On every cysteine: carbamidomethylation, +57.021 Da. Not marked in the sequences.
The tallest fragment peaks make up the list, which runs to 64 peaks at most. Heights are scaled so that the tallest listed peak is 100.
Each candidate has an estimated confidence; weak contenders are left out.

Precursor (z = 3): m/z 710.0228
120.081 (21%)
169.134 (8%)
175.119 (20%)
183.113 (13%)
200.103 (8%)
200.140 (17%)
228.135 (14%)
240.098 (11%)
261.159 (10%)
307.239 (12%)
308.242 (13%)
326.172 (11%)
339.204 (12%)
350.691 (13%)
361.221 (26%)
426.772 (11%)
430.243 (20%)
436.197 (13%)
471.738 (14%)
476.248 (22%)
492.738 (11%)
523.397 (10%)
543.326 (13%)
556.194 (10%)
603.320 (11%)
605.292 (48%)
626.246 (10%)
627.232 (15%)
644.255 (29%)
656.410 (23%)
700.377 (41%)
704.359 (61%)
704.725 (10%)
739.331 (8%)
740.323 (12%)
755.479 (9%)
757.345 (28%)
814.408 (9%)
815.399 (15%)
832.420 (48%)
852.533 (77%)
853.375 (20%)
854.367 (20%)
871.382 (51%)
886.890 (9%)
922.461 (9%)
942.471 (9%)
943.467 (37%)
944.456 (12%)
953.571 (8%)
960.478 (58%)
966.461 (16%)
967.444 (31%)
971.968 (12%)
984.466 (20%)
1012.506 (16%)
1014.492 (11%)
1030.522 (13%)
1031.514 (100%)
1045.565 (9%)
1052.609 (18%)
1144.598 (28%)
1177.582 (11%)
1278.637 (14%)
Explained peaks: 175.119: y1+ +R | 361.221: y3+ +SV | 476.248: y4+ +D | 605.292: y5+ +E | 704.359: y6+ +V | 832.420: y7+ +Q | 960.478: y8+ +Q | 1031.514: y9+ +A | 1144.598: y10+ +L | 228.135: b2+ +QV | 644.255: b6+ | 757.345: b7+ +L | 871.382: b8+ +N | 984.466: b9+ +L | 814.408: y7-H2O+ | 815.399: y7-NH3+ | 942.471: y8-H2O+ | 471.738: y8-H2O++ | 1014.492: y9-NH3+ | 556.194: b5-NH3+ | 626.246: b6-H2O+ | 627.232: b6-NH3+ | 739.331: b7-H2O+ | 853.375: b8-H2O+ | 966.461: b9-H2O+ | 967.444: b9-NH3+ | 1278.637: b12-H2O+ | 200.140: a2+ | 200.103: internal AQ
Best candidate: QVDDDALNLLAQQVEDSVR 99%
Chemical formula: C88H146N26O35; Calculated monoisotopic mass: 2127.0444 Da; Share of listed intensity explained: 58%; Bond coverage: 13 of 18; Species: Mycobacterium tuberculosis
Likely interfering peptide: AVTDRDVSVSFTPVLIPASR (3+, m/z 710.72): 430.243: y4+ | 543.326: y5+ | 656.410: y6+ | 755.479: y7+ | 852.533: y8+ | 1030.522: b10+ | 1177.582: b11+

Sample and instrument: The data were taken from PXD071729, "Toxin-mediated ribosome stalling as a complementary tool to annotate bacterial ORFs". The material is from Mycobacterium tuberculosis H37Rv. The peptides result from digestion with trypsin. The instrument was Orbitrap Eclipse.